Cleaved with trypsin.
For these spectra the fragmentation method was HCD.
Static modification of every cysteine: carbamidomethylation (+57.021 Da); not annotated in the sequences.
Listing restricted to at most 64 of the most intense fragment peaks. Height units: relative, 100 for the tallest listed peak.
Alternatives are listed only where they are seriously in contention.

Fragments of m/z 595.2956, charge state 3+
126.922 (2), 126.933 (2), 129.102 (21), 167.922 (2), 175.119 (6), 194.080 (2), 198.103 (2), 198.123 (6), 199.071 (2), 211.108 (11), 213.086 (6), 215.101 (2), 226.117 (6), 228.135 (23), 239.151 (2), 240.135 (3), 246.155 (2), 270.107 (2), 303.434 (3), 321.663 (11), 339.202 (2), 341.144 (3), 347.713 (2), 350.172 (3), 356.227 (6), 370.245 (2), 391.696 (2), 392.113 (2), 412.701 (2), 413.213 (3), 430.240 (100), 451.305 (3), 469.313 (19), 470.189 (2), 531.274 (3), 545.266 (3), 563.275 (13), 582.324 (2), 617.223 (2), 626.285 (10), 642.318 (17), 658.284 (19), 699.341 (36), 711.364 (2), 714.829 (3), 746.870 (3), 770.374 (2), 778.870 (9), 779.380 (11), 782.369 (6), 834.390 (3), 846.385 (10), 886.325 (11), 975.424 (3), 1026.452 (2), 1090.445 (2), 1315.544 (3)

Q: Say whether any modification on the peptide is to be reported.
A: Yes. To report: oxidation on M9.

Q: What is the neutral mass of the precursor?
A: Mass (neutral) 1782.865 Da, computed as (m/z − 1.00728) × 3.

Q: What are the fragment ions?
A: 175.12 [y1 +R], 246.16 [y2 +A], 430.24 [y4 +PS], 545.27 [y5 +D], 642.32 [y6 +P], 321.66 [y6²⁺], 699.34 [y7 +G], 350.17 [y7²⁺], 846.39 [y8 +M(+15.99)], 975.42 [y9 +E], 1090.45 [y10 +D], 1315.54 [y12 +PQ], 658.28 [y12²⁺], 714.83 [y13²⁺ +L], 778.87 [y14²⁺ +K], 228.14 [b2 +VQ], 356.23 [b3 +K], 469.31 [b4 +L], 347.71 [b6²⁺ +PQ], 413.21 [y4-NH3], 1026.45 [y10-CH4SO], 626.29 [y12-CH4SO²⁺], 746.87 [y14-CH4SO²⁺], 834.39 [y15-NH3²⁺], 211.11 [b2-NH3], 339.20 [b3-NH3], 451.31 [b4-H2O], 563.28 [b10-NH3²⁺], 198.12 [PQ-CO internal], 213.09 [PD internal], 226.12 [PQ internal], 270.11 [GPD internal], 341.14 [PQD internal], 370.25 [QKL internal], 392.11 [DEM(+15.99) internal], 470.19 [PQDE internal], 617.22 [PQDEM(+15.99) internal]

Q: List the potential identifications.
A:
1. VQKLPQDEM(+15.99)GPDPSAR, probability 99%

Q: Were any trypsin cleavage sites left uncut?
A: The chain stayed uncut after K3, which makes 1.

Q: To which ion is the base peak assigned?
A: m/z 430.240 is y4: the last 4 residues (PSAR), charge 1+.

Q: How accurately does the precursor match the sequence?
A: Since the calculated m/z is 595.2930, the error works out to +4.4 ppm.